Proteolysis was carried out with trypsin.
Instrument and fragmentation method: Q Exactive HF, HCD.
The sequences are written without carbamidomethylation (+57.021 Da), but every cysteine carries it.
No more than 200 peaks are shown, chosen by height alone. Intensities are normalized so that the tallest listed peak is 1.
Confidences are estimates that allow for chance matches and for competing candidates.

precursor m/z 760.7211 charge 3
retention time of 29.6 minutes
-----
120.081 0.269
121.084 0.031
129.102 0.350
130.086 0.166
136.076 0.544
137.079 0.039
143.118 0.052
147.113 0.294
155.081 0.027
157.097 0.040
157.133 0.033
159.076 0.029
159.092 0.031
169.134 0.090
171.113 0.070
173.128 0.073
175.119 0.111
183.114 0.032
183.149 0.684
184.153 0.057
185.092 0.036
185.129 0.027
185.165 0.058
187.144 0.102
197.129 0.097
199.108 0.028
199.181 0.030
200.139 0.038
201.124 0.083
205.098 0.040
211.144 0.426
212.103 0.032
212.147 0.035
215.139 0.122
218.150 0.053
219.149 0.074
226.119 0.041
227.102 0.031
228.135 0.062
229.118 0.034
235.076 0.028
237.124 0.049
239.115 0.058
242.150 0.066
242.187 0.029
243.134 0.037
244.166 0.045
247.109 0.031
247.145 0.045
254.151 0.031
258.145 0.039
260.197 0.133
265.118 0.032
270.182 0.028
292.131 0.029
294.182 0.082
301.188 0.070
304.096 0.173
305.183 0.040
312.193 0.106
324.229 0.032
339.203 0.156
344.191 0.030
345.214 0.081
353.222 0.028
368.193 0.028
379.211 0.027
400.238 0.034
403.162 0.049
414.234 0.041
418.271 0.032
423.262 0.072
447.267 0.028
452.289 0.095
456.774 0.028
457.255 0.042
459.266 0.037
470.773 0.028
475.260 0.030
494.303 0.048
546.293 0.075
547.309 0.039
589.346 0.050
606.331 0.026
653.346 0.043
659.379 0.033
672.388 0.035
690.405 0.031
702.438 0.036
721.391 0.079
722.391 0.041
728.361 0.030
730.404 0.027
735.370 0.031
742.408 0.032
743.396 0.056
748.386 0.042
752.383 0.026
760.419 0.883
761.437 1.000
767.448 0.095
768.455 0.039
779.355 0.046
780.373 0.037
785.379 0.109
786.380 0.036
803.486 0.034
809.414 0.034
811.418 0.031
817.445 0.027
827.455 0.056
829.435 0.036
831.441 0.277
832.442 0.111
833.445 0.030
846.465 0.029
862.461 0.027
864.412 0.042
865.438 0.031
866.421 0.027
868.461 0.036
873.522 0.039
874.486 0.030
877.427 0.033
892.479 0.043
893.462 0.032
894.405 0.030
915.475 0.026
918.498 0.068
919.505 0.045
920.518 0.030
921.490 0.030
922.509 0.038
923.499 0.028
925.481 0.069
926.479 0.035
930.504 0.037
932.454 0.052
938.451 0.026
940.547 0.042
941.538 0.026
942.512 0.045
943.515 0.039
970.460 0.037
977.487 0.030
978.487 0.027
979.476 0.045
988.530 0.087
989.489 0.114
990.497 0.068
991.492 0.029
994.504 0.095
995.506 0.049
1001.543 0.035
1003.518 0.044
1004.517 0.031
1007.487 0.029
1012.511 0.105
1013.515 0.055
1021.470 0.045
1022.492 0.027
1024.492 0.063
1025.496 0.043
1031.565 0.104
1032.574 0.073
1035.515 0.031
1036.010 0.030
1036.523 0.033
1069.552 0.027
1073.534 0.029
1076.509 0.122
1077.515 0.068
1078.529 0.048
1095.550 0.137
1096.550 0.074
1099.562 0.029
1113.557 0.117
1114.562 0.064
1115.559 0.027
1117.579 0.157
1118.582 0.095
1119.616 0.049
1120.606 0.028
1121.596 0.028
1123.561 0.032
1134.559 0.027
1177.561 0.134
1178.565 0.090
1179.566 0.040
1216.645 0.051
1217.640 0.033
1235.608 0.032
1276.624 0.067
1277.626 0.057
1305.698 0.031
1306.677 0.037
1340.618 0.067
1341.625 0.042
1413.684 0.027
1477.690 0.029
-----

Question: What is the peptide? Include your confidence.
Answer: LPIQLHTHYTSGFGSM[+15.9949]AYLK
Confidence: 98%

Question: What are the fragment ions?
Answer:
imm(F)	120.08
imm(F)+i	121.08
y1-H2O	129.10
y1-NH3	130.09
imm(Y)	136.08
imm(Y)+i	137.08
y1	147.11
a2	183.15
a2+i	184.15
b2	211.14
b2+i	212.15
y2-H2O	242.19
y2	260.20
internal SGF	292.13
b3	324.23
internal PIQ	339.20
internal QLH	379.21
y3	423.26
b4	452.29
b8²⁺	470.77
y4	494.30
internal PIQLH	589.35
b6	702.44
y7-CH4SO	721.39
y7-CH4SO+i	722.39
y6	728.36
b13²⁺	748.39
y7	785.38
y7+i	786.38
b7	803.49
b15-H2O²⁺	811.42
y8-CH4SO	868.46
b8-NH3	923.50
y9-CH4SO	925.48
y9-CH4SO+i	926.48
y8	932.45
b8	940.55
y17-NH3²⁺	970.46
y9	989.49
y9+i	990.50
y9+2i	991.49
y18-CH4SO²⁺	1003.52
y10-CH4SO	1012.51
y10-CH4SO+i	1013.52
y18²⁺	1035.52
y18²⁺+i	1036.01
y10	1076.51
y10+i	1077.52
y11-CH4SO	1113.56
y11-CH4SO+i	1114.56
y11-CH4SO+2i	1115.56
y11	1177.56
y11+i	1178.57
y11+2i	1179.57
y12-CH4SO	1276.62
y12-CH4SO+i	1277.63
y12	1340.62
y12+i	1341.63
y13-CH4SO	1413.68
y13	1477.69

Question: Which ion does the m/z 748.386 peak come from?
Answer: Identity of m/z 748.386: b13²⁺ - the first 13 residues (LPIQLHTHYTSGF), charge 2+.

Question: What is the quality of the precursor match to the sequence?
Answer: Against the calculated m/z of 760.7209, the error is +0.3 ppm.

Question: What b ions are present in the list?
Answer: b2, b3, b4, b6, b7, b8 and b13.

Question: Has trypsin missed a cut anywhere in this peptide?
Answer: No missed cleavages.